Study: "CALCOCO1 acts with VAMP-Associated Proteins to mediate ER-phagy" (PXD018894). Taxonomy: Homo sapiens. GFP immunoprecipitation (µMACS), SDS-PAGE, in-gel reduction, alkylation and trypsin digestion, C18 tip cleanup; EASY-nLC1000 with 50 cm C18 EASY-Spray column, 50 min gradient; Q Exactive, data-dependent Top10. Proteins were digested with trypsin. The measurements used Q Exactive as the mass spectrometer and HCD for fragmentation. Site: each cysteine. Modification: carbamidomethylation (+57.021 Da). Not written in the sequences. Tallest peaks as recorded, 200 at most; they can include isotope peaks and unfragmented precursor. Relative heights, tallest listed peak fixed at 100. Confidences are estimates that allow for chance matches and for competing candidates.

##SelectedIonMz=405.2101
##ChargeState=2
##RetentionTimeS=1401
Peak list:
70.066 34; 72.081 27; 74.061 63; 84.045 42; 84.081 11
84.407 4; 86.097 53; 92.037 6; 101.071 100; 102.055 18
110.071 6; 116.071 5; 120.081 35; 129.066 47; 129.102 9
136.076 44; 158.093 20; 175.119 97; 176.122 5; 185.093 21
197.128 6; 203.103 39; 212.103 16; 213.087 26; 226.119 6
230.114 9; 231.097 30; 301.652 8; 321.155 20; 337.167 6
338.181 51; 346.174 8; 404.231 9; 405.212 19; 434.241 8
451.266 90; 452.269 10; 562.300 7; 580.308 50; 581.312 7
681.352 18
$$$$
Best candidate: GATELYR (prob. 99%)
PTMs: none; Share of listed intensity explained: 82%; Cleavages seen: 5 of 6; Protein match: Heparan sulfate 2-O-sulfotransferase 1 (HS2ST1, Q7LGA3); Location: 274-280; Measured neutral mass: 808.406 Da; Stretches of unproven order: G1-A2
Assignments: 74.061 imm(T), 84.045 imm(E-18), 86.097 imm(L/I), 101.071 a2, 102.055 imm(E), 129.066 b2, 136.076 imm(Y), 158.093 y1-17, 175.119 y1, 176.122 y1 M+1, 203.103 internal TE-28, 212.103 b3-18, 213.087 internal TE-18, 230.114 b3, 231.097 internal TE, 321.155 y2-17, 338.181 y2, 405.212 prec^2, 434.241 y3-17, 451.266 y3, 452.269 y3 M+1, 562.300 y4-18, 580.308 y4, 581.312 y4 M+1, 681.352 y5